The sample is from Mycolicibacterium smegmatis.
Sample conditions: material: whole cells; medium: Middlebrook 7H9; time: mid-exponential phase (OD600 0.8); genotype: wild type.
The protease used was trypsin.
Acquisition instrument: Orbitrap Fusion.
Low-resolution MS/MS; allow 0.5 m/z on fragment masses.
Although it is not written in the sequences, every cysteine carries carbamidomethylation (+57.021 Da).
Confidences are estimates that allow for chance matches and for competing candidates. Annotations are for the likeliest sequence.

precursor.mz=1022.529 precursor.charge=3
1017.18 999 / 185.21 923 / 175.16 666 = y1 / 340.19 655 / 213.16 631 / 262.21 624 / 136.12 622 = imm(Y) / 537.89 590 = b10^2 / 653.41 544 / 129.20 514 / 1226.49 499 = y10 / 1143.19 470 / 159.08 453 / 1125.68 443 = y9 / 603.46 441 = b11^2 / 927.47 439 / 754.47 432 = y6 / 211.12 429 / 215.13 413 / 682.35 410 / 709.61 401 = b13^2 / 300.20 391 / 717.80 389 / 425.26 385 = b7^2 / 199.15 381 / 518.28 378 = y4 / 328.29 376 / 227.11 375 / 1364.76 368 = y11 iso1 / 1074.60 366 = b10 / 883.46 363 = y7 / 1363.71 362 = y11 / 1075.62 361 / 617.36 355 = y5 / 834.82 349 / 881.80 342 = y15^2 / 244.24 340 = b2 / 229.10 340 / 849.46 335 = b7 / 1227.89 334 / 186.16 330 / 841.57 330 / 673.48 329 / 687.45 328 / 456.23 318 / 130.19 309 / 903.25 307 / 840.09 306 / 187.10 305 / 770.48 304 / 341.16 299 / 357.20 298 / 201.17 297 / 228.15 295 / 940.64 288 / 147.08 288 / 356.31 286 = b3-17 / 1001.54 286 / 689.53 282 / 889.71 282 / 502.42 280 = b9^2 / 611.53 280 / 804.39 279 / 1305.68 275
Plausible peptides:
1. SREIYEAPGAMVLITAHTELEHVTLER, probability 99%
PTMs: none
Molecular formula: C134H217N37O43S
Share of listed intensity explained: 32%
Order not fixed by the main ion series: S1-R2, E3-A7, P8-G9, I14-A16, E19-L20, T24-E26